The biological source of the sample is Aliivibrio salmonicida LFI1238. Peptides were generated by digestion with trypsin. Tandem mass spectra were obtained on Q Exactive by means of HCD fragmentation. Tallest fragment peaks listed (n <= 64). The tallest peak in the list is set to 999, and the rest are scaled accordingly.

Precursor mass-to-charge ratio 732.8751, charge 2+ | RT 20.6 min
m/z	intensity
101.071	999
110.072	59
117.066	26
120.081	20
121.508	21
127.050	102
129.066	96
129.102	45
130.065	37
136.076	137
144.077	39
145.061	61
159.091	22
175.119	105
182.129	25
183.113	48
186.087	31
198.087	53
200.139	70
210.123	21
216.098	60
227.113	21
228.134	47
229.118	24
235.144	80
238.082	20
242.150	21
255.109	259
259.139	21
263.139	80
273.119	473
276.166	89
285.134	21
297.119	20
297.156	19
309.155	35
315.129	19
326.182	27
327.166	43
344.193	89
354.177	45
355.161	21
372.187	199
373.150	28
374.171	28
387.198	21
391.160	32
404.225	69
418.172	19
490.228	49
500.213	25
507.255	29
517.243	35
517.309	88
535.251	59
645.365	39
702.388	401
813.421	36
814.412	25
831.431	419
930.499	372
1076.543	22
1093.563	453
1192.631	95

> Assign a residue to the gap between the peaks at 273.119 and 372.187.
The gap comes to 99.068. The residue that fits is valine (V), residue mass 99.068.

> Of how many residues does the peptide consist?
Its length is 13 residues.

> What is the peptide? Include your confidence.
GSQVYVEGQLQTR
How sure: very high, 99%

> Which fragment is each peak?
175.119	y1
276.166	y2
404.225	y3
517.309	y4
645.365	y5
702.388	y6
831.431	y7
930.499	y8
1093.563	y9
1192.631	y10
145.061	b2
273.119	b3
372.187	b4
535.251	b5
259.139	y2-NH3
387.198	y3-NH3
813.421	y7-H2O
814.412	y7-NH3
1076.543	y9-NH3
127.050	b2-H2O
255.109	b3-H2O
354.177	b4-H2O
355.161	b4-NH3
517.243	b5-H2O
117.066	a2
344.193	a4
507.255	a5
186.087	internal GQ
198.087	internal SQ-H2O
200.139	internal QV-CO
216.098	internal SQ
228.134	internal QV
229.118	internal VE
235.144	internal VY-CO
242.150	internal QL
263.139	internal VY
297.119	internal EGQ-H2O
315.129	internal EGQ
101.071	immonium Q
136.076	immonium Y

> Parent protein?
Single-stranded DNA-binding protein (ssb, B6EM65), residues 75 to 87.

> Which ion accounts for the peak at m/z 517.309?
Peak at m/z 517.309, assigned y4: the last 4 residues (LQTR), charge 1+.

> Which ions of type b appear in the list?
b2, b3, b4 and b5.

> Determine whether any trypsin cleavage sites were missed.
Zero missed sites.